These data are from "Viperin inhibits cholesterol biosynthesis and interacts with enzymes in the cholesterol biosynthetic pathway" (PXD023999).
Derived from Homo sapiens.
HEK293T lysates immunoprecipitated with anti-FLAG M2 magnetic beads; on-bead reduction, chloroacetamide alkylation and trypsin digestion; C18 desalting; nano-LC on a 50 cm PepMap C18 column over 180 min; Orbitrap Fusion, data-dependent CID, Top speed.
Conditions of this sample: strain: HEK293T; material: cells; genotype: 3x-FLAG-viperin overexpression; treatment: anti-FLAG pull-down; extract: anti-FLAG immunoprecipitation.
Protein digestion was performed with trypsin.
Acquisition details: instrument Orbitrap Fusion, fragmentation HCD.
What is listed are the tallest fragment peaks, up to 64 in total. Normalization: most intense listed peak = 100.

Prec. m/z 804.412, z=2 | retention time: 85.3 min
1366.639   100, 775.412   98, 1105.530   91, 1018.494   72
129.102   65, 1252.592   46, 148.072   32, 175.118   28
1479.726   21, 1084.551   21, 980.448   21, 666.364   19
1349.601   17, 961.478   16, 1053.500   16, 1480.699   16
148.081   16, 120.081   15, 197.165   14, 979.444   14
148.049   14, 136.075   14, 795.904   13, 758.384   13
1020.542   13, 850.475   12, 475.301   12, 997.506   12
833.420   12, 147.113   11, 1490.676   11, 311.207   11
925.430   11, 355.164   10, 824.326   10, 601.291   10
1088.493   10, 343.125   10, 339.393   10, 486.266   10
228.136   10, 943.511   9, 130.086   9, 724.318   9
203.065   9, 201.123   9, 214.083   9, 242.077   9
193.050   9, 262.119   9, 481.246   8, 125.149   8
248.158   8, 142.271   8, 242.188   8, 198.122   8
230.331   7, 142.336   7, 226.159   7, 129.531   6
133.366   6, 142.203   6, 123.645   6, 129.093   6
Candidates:
1. KINFSGGEPFLQDR, near certain, 99%
Modified residues: none; Formula: C72H110N20O22; Calculated mass: 1606.8104 Da; Explained intensity: 51%; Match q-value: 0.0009; From protein: S-adenosylmethionine-dependent nucleotide dehydratase RSAD2 (RSAD2, Q8WXG1); Residues: 119-132; Taxon: Homo sapiens; Measured neutral mass: 1606.809 Da
Annotated peaks:
175.12 y1
775.41 y6
961.48 y8
481.25 y8 2+
1018.49 y9
1105.53 y10
1252.59 y11
1366.64 y12
1479.73 y13
242.19 b2
833.42 b8
758.38 y6-NH3
1088.49 y10-NH3
1349.60 y12-NH3
486.27 b4-NH3
795.90 p-NH3 2+
228.14 int IN
262.12 int NF
120.08 imm F